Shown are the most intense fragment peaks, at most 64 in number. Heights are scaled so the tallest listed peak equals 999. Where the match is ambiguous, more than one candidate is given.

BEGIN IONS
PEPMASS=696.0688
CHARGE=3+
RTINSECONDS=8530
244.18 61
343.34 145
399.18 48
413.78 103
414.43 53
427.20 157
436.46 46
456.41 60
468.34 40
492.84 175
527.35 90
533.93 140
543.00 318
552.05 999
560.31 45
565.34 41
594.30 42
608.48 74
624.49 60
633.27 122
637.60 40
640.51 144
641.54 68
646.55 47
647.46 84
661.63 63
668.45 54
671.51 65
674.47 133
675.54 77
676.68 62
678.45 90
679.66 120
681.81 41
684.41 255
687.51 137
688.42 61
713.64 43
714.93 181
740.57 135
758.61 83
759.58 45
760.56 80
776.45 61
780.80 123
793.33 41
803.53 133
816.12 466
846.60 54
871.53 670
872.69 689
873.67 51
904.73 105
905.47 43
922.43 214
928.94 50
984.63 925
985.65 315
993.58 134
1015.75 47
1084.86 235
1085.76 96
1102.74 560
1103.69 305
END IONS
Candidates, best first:
1. [Carbamyl]-DIGRSVSLLPTTYIAIVPK (55%)
Peak identities: y3 = 343.34 | y4 = 456.41 | y5 = 527.35 | y6 = 640.51 | y7 = 803.53 | y8 = 904.73 | y10 = 1102.74 | y10++ = 552.05 | y11++ = 608.48 | b6 = 671.51 | b8 = 871.53 | b8++ = 436.46 | b9 = 984.63 | b9++ = 492.84 | b14++ = 780.80 | b15++ = 816.12 | b16++ = 872.69 | b17++ = 922.43 | y10-H2O++ = 543.00 | b4-NH3 = 468.34 | b13-H2O++ = 714.93 | y6 M+1 = 641.54 | b9 M+1 = 985.65 | y10 M+1 = 1103.69

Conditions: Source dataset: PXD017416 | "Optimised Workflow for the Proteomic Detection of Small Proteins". This sample is of Bacillus subtilis subsp. subtilis str. 168 origin. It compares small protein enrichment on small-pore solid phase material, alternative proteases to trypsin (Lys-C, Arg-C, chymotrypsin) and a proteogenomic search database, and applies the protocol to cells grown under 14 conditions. Protease used: trypsin. Fragmentation was done with CID. Fragment tolerance: 0.5 m/z.